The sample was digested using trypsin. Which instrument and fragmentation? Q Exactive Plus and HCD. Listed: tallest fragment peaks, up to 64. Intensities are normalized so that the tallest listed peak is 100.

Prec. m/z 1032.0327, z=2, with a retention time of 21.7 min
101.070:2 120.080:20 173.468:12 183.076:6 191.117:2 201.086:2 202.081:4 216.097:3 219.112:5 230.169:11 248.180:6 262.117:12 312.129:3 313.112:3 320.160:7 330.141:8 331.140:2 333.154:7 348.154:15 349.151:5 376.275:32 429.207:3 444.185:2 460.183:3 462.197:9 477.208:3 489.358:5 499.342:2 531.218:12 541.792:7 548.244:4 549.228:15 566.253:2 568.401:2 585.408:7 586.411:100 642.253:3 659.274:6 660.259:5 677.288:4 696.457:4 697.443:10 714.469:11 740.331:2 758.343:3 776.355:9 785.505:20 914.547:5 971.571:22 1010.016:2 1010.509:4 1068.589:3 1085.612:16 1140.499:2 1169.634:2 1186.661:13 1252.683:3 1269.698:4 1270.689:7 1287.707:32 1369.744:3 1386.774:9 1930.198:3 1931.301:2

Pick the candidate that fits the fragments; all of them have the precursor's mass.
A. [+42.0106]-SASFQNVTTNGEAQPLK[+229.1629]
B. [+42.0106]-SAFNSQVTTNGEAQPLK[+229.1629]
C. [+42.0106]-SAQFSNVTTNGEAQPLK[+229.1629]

B, [+42.0106]-SAFNSQVTTNGEAQPLK[+229.1629].

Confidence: very high
Peaks accounted for: 101.070 imm. Q, 120.080 imm. F, 183.076 b2-H2O, 191.117 int(AF-CO), 201.086 b2, 202.081 int(NS), 216.097 int(SQ), 219.112 int(AF), 230.169 tag ion, 262.117 int(FN), 320.160 a3, 330.141 b3-H2O, 331.140 int(FNS-H2O), 333.154 int(AFN), 348.154 b3, 349.151 int(FNS), 376.275 y1, 429.207 int(NSQV), 444.185 b4-H2O, 462.197 b4, 477.208 int(FNSQ), 489.358 y2, 531.218 b5-H2O, 549.228 b5, 568.401 y3-H2O, 586.411 y3, 659.274 b6-H2O, 660.259 b6-NH3, 677.288 b6, 696.457 y4-H2O, 697.443 y4-NH3, 714.469 y4, 758.343 b7-H2O, 776.355 b7, 785.505 y5, 914.547 y6, 971.571 y7, 1068.589 y8-NH3, 1085.612 y8, 1169.634 y9-NH3, 1186.661 y9, 1269.698 y10-H2O, 1270.689 y10-NH3, 1287.707 y10, 1369.744 y11-NH3, 1386.774 y11